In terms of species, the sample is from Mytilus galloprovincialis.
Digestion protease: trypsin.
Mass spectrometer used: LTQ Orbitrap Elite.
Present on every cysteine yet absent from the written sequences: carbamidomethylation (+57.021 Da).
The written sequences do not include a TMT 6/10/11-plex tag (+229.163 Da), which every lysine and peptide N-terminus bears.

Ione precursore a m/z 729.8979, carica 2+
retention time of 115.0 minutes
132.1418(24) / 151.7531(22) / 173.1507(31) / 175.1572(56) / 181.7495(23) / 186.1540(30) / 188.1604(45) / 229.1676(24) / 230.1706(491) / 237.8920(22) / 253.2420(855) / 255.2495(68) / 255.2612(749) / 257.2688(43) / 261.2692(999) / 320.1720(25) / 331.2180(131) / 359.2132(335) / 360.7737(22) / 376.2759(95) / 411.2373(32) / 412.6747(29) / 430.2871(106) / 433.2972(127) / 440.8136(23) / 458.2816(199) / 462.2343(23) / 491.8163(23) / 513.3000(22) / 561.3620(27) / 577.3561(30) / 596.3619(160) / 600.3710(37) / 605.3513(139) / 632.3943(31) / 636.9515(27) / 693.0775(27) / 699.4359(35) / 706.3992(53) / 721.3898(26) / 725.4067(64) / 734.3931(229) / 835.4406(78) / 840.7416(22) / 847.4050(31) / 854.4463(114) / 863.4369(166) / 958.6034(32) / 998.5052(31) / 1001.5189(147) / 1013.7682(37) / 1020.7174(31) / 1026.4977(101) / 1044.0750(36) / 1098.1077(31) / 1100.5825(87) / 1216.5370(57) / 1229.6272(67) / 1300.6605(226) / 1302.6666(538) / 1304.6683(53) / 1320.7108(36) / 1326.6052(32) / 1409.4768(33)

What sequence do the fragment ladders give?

The precursor ion at m/z 729.8979 carries charge 2+, so its neutral mass is 1457.781 Da.

y-ion series, C-terminus onward, starting at 19.018 (water plus a proton):
y1 376.2759: +357.2581 = K(+229.16)
y2 433.2972: +57.0213 = G
y3 596.3619: +163.0647 = Y
y4 725.4067: +129.0448 = E
y5 854.4463: +129.0396 = E
y6 1001.5189: +147.0726 = F
y7 1100.5825: +99.0636 = V
Between the last y ion and the whole peptide (MH+): 358.21 = E with the terminal +229.16

Starting from a proton (1.007), the b series reads from the N-terminus:
b1 359.2132: +358.2059 = E with the terminal +229.16
b2 458.2816: +99.0684 = V
b3 605.3513: +147.0697 = F
b4 734.3931: +129.0418 = E
b5 863.4369: +129.0438 = E
b6 1026.4977: +163.0608 = Y
What is left from the last b ion to MH+ less water: 414.28 = a gap, perhaps G + K(+229.16)

The peptide assignment is EVFEEYGK, for which the calculated mass is 1457.781 Da.

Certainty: confident
Peak identities: 230.1706 whole tag; 359.2132 b1; 734.3931 b4; 458.2816 b2; 863.4369 b5; 596.3619 y3; 1001.5189 y6; 605.3513 b3; 331.2180 a1; 433.2972 y2; 854.4463 y5; 430.2871 a2; 1026.4977 b6; 376.2759 y1; 1100.5825 y7; 835.4406 a5; 725.4067 y4; 706.3992 a4; 998.5052 a6; 577.3561 a3; 721.3898 precursor-17^2